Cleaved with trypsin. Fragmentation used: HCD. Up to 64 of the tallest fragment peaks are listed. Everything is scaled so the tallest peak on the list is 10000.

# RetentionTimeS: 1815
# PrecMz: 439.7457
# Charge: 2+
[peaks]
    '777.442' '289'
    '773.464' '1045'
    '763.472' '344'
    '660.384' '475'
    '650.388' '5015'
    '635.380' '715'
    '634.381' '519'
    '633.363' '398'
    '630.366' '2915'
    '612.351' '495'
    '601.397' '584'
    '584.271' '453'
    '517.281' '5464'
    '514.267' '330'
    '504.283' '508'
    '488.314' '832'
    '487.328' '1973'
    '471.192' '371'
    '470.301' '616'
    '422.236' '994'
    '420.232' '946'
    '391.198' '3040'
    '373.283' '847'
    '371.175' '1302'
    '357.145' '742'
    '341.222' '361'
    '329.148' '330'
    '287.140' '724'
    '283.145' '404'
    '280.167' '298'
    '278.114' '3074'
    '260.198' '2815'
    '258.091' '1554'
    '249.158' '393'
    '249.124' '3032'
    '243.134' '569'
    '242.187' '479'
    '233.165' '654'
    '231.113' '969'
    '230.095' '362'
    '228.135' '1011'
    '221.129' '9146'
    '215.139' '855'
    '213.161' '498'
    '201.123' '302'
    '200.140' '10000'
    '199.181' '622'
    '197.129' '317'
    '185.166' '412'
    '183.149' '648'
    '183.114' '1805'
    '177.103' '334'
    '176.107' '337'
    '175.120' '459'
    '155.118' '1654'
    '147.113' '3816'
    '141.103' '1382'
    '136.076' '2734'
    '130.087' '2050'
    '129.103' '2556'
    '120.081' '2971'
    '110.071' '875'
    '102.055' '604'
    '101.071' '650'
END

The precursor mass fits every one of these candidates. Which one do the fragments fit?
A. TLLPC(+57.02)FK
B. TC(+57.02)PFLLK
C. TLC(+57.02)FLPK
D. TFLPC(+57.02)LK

D

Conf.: confident
Ion assignments: 147.113 (y1) | 260.198 (y2) | 420.232 (y3) | 517.281 (y4) | 630.366 (y5) | 777.442 (y6) | 249.124 (b2) | 129.103 (y1-H2O) | 130.087 (y1-NH3) | 242.187 (y2-H2O) | 231.113 (b2-H2O) | 221.129 (a2) | 371.175 (int(LPC(+57.02))) | 120.081 (F immonium)